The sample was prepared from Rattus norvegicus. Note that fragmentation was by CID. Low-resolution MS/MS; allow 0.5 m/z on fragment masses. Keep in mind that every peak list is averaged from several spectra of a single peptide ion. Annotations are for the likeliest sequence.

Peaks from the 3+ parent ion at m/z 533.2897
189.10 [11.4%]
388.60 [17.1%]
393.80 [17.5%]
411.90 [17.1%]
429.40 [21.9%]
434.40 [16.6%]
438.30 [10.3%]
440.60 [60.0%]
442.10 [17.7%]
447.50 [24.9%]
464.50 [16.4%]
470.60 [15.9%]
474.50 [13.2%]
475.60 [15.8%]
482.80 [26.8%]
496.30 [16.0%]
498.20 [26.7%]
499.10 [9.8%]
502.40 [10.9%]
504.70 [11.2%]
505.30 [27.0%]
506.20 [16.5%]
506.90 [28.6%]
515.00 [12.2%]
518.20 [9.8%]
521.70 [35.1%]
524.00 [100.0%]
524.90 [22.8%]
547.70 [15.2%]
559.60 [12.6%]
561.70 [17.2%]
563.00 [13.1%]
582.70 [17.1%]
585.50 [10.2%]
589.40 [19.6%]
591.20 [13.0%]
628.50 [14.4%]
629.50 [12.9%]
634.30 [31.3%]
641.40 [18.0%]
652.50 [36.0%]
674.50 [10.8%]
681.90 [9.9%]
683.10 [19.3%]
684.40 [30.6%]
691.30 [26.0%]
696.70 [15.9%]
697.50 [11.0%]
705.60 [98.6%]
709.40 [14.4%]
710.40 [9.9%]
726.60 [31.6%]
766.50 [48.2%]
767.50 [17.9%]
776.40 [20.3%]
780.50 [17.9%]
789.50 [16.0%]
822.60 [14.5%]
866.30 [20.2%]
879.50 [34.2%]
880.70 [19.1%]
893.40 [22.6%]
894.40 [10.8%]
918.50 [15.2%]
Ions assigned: 505.30 (y5), 634.30 (y6 +E), 776.40 (y8 +AA), 388.60 (y8^2), 918.50 (y10 +AA), 641.40 (y13^2 +LLH), 705.60 (y14^2 +Q), 189.10 (b2 +ST), 411.90 (b8^2), 893.40 (b9 +A), 447.50 (b9^2), 482.80 (b10^2 +A), 582.70 (b12^2 +EA), 683.10 (b14^2 +SL), 726.60 (b15^2 +S), 894.40 (b9 iso1)
First choice: STQLLHAAAAEASLSK
Match probability: 0.99
Also possible: none found
Monoisotopic mass: 1596.8471 Da; Protein's organism: Rattus norvegicus